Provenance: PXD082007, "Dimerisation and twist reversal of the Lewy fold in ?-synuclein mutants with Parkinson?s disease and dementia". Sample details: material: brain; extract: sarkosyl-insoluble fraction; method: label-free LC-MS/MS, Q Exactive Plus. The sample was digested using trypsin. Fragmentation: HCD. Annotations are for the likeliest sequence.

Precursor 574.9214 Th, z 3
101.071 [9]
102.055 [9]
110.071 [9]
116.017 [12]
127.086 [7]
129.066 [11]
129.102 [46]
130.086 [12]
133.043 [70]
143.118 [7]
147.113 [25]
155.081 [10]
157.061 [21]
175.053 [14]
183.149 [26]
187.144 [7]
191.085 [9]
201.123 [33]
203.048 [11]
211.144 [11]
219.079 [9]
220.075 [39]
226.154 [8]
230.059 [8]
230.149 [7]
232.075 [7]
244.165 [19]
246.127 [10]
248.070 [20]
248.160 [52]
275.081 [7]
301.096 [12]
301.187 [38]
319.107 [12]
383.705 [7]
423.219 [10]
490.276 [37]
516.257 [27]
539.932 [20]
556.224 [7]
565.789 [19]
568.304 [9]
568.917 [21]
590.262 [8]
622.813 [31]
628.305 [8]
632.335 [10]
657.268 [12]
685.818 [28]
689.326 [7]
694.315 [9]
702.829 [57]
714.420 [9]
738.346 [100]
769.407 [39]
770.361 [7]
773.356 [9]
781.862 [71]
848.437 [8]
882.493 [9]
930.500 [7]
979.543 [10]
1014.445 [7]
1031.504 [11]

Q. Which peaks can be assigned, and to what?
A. 147.113 (y1 +K) | 244.165 (y2 +P) | 301.187 (y3 +G) | 590.262 (y5 +C(+57.02)E) | 689.326 (y6 +V) | 423.219 (y7 2+ +R) | 1031.504 (y8 +W) | 516.257 (y8 2+) | 565.789 (y9 2+ +V) | 622.813 (y10 2+ +N) | 702.829 (y11 2+ +C(+57.02)) | 738.346 (y12 2+ +A) | 781.862 (y13 2+ +S) | 248.070 (b2 +C(+57.02)S) | 319.107 (b3 +A) | 129.102 (y1-H2O) | 130.086 (y1-NH3) | 226.154 (y2-H2O) | 694.315 (y11-NH3 2+) | 773.356 (y13-NH3 2+) | 230.059 (b2-H2O) | 301.096 (b3-H2O) | 133.043 (a1) | 220.075 (a2) | 568.917 (parent-H2O 3+) | 127.086 (internal-GP-CO) | 155.081 (internal-GP) | 232.075 (internal-AC(+57.02)) | 275.081 (internal-C(+57.02)N) | 102.055 (immonium E)

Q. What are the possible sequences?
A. {"C(+57.02)SAC(+57.02)NVWRVC(+57.02)EGPK": 0.99}

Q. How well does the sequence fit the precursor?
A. The computed m/z is 574.9218; the error is therefore -0.7 ppm.

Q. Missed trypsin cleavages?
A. No cut occurred after R8, so the count is 1.

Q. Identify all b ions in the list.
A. b2 and b3.

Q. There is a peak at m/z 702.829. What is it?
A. The identity of the m/z 702.829 peak is y11 2+: the last 11 residues (CNVWRVCEGPK), charge 2+.